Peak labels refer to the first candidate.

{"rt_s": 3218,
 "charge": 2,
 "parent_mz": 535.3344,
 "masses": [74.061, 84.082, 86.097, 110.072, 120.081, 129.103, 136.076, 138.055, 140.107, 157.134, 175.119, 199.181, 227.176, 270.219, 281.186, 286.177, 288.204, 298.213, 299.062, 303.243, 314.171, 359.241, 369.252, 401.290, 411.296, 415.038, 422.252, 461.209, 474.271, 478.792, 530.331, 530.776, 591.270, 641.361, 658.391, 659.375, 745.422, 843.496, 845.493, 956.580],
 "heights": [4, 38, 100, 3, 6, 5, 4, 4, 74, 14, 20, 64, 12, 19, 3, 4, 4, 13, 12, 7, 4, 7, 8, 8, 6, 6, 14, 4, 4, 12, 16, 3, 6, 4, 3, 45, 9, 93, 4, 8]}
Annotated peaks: y1+ +R at 175.12, y2+ +I at 288.20, y3+ +L at 401.29, y4+ +E at 530.33, y5+ +E at 659.38, y6+ +K[+56.0262] at 843.50, y6++ at 422.25, y7+ +I at 956.58, y7++ at 478.79, b2+ +LI at 227.18, b3+ +K[+56.0262] at 411.30, y5-H2O+ at 641.36, a2+ at 199.18, int. IK[+56.0262]-CO at 270.22, int. K[+56.0262]E-CO at 286.18, int. IK[+56.0262] at 298.21, int. K[+56.0262]E at 314.17, imm(L/I) at 86.10
Assignment: LIK[+56.0262]EELIR (prob. 0.45); LLK[+56.0262]EELLR (prob. 0.45)
Measured neutral mass: 1068.654 Da

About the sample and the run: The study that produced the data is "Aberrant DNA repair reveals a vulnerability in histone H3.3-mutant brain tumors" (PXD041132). The sample derives from Homo sapiens. The study asks how pediatric glioma histone H3.3 mutations (K27M, G34R, G34V) affect histone modifications alongside aberrant DNA repair. U2OS cells expressing SNAP-tagged wild-type or mutant H3.3 were extracted, and histone bands were profiled for post-translational modifications by label-free LC-MS/MS, with solvent blanks included. Conditions of this sample: strain: U2OS; material: cells (histone gel bands from total extract). Digestion protease: trypsin. Acquisition details: instrument Q Exactive HF, fragmentation HCD.